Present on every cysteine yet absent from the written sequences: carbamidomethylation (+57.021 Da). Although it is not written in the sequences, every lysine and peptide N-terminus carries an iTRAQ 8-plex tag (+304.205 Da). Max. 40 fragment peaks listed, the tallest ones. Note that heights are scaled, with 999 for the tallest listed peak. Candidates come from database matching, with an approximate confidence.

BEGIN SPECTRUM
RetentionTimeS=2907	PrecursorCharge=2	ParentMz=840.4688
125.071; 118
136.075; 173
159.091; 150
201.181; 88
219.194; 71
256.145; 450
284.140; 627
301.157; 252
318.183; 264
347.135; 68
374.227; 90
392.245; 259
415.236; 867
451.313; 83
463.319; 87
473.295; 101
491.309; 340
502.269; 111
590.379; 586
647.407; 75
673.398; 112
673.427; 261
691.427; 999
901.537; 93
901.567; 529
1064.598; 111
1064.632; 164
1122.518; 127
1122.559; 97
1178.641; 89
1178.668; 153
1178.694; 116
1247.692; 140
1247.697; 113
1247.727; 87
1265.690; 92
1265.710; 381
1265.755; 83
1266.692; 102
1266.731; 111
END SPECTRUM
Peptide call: SVVTPIYNSPWL
Posterior probability: 0.99
Chemical formula: C73[13C]7H122N17[15N]O21; Intensity explained: 75%; Cleavages seen: 9 of 11; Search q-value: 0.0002; Precursor neutral mass: 1678.923 Da; Stretches of unproven order: P5-I6, W11-L12
Peak identities:
  318.183 y2
  415.236 y3
  502.269 y4
  392.245 b1
  491.309 b2
  590.379 b3
  691.427 b4
  901.567 b6
  1064.632 b7
  1178.668 b8
  1265.710 b9
  473.295 b2-H2O
  673.427 b4-H2O
  1247.692 b9-H2O
  463.319 a2
  256.145 int(PW-CO)
  284.140 int(PW)
  136.075 Y immonium
  159.091 W immonium

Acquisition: Derived from Arachis hypogaea. The proteins had been digested by trypsin. Measurements were performed with TripleTOF 5600 as the instrument.